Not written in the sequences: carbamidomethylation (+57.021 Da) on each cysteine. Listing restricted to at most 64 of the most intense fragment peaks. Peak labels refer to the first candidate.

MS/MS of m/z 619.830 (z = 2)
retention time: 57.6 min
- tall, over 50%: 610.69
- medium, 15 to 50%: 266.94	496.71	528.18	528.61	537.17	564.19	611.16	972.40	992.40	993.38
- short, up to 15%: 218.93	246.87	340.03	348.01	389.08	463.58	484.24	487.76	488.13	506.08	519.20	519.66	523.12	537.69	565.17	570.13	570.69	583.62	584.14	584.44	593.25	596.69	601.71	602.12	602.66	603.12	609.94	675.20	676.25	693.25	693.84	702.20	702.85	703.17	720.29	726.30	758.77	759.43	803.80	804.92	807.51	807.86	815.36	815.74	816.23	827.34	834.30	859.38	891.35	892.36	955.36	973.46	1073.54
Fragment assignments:
266.94	y(2) +TF
564.19	y(5) +PSI
720.29	y(6) +R
834.30	y(7) +N
891.35	y(8) +G
992.40	y(9) +T
496.71	y(9)²⁺
348.01	b(3) +VFT
519.20	b(5) +GN
675.20	b(6) +R
859.38	b(8) +PS
972.40	b(9) +I
1073.54	b(10) +T
537.17	b(10)²⁺
702.20	y(6)-H2O
955.36	b(9)-NH3
610.69	precursor-H2O²⁺
565.17	y(5) iso1
676.25	b(6) iso1
892.36	y(8) iso1
973.46	b(9) iso1
993.38	y(9) iso1
Top hit: VFTGNRPSITF (almost certain)
Modifications: none; Formula: C57H87N15O16; Calculated monoisotopic mass: 1237.6455 Da; Intensity explained: 53%; Backbone bonds with an ion: 8 of 10; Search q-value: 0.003; Observed mass: 1237.645 Da; Specificity: one end was not made by the enzyme; Residues the ladder does not order: V1-F2, P7-S8

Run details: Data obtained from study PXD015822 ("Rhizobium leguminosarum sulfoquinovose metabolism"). This one is from Rhizobium cf. leguminosarum. The sample: material: whole cell lysate; treatment: sulfoquinovose. The proteins underwent trypsin digestion. Precursors were fragmented using CID; instrument: LTQ Orbitrap Elite. MS2 resolution: low (0.5 m/z tolerance).